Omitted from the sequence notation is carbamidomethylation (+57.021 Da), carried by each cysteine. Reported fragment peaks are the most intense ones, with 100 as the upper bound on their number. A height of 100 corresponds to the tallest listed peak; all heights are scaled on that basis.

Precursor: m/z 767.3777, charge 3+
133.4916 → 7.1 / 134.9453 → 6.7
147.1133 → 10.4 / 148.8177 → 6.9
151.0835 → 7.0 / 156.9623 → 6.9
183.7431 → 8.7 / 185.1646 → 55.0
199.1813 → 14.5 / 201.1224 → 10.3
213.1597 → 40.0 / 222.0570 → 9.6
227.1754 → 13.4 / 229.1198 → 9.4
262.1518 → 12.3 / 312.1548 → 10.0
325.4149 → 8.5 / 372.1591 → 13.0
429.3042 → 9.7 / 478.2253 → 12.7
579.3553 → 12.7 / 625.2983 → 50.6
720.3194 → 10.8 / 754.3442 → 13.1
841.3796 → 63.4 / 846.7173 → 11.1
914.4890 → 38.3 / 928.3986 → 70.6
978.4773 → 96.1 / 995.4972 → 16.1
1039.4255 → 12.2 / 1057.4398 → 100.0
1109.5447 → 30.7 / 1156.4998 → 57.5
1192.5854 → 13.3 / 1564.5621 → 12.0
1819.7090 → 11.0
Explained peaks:
* 185.1646 = a2
* 201.1224 = int(TV)
* 213.1597 = b2
* 229.1198 = int(VE)
* 262.1518 = y2
* 478.2253 = y4
* 625.2983 = y5
* 754.3442 = y6
* 841.3796 = y7
* 928.3986 = y8
* 1039.4255 = y9-18
* 1057.4398 = y9
* 1156.4998 = y10
Peptide: IVETVTESVSVVESSEFSESR
Probability correct: 90%
Chemical formula: C97H158N24O40
Theoretical neutral mass: 2299.1067 Da
Error: +2.0 ppm
Intensity explained: 57%
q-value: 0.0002
Species: Trichoplusia ni

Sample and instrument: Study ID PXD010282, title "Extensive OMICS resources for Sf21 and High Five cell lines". The study's record names Spodoptera frugiperda and Trichoplusia ni. The sample: strain: High Five; material: cells; extract: tryptic peptides, high pH reversed-phase prefractionated; method: MaxQuant Andromeda peak list, HCD FTMS. For digestion, trypsin was used. Peaks come from MaxQuant's processed lists, in which most multiply charged fragments are given as 1+.